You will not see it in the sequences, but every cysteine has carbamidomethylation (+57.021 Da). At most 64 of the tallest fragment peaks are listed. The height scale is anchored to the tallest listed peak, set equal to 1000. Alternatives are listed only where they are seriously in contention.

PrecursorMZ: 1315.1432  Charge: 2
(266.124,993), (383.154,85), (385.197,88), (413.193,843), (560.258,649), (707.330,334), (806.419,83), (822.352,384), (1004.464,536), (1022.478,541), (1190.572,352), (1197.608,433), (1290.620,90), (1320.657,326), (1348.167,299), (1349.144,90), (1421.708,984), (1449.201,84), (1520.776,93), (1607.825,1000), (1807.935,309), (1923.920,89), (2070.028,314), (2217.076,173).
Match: GAHFFFDTVSVTGTENIMMAAALAK, 90%
Elemental formula: C118H181N29O35S2
Monoisotopic mass: 2628.2716 Da
Bond coverage: 10 of 24
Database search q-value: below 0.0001
Protein's organism: Pseudomonas putida
Assigned peaks: 806.419 -> y8; 1320.657 -> y13; 1421.708 -> y14; 1520.776 -> y15; 1607.825 -> y16; 1807.935 -> y18; 2070.028 -> y20; 2217.076 -> y21; 266.124 -> b3; 413.193 -> b4; 560.258 -> b5; 707.330 -> b6; 822.352 -> b7; 1022.478 -> b9; 1004.464 -> b9-H2O; 1190.572 -> b11-H2O; 385.197 -> a4

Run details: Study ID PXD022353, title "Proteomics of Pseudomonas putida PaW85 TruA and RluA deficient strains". Species of origin: Pseudomonas putida KT2440. Digestion was done with trypsin. Data acquired on LTQ Orbitrap XL.